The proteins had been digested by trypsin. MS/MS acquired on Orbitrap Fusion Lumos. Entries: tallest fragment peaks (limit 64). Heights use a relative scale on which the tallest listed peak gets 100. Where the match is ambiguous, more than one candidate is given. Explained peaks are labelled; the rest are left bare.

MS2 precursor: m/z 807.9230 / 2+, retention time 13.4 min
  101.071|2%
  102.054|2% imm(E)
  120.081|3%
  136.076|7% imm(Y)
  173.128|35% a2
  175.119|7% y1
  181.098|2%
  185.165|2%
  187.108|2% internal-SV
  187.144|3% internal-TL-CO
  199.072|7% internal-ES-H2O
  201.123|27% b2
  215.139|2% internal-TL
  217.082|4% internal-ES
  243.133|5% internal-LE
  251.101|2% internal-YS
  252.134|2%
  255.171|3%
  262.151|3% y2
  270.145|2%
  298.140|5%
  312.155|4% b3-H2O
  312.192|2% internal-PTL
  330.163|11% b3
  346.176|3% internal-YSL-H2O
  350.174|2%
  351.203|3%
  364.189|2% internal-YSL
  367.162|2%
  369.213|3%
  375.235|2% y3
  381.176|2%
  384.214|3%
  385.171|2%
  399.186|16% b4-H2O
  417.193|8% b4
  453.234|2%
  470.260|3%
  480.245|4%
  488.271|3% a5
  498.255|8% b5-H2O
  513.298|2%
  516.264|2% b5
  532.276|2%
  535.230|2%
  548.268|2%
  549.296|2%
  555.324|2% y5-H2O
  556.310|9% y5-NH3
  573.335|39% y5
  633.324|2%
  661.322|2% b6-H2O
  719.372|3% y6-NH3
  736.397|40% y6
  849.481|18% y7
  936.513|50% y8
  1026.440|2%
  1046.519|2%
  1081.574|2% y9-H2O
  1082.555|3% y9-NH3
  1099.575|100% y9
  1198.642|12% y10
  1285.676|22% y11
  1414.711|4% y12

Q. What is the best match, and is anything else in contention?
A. SLESVYSLYPTLSR - 99%

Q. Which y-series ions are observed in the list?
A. y1, y2, y3, y5, y6, y7, y8, y9, y10, y11 and y12.

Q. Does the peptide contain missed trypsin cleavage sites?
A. It has none.

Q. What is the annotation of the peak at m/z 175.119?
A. m/z 175.119 = y1; the last residue (R), charge 1+.